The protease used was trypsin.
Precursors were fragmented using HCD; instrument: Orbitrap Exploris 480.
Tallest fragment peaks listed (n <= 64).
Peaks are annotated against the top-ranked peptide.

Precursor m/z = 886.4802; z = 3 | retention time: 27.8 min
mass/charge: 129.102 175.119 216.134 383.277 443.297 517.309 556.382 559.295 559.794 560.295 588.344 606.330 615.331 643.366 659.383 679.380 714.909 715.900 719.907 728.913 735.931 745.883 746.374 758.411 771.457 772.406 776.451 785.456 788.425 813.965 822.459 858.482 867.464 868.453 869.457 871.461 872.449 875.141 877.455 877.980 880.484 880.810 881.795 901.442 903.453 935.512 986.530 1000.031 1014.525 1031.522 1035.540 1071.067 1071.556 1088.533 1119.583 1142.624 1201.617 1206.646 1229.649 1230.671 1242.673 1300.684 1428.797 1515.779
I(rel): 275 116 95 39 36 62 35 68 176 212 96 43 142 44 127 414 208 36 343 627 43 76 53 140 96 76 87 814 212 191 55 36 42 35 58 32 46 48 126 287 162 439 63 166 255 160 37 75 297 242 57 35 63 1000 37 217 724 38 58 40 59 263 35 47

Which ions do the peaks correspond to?
175.119 → y1
517.309 → y5
588.344 → y6
659.383 → y7
788.425 → y8
903.453 → y9
1088.533 → y11
1201.617 → y12
1300.684 → y13
758.411 → y15++
822.459 → y16++
383.277 → b3
643.366 → b5
772.406 → b6
901.442 → b7
1014.525 → b8
1142.624 → b9
1229.649 → b10
615.331 → b10++
679.380 → b11++
728.913 → b12++
785.456 → b13++
813.965 → b14++
935.512 → b16++
1000.031 → b17++
1035.540 → b18++
1071.067 → b19++
1206.646 → b22++
606.330 → b10-H2O++
719.907 → b12-H2O++
776.451 → b13-H2O++
986.530 → a8
880.484 → precursor-H2O+++
880.810 → precursor-NH3+++
216.134 → int(KS)
443.297 → int(KSKV)

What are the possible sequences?
LLRMEEELKSKVIGQDEAASAIAR
Estimated probability: 99%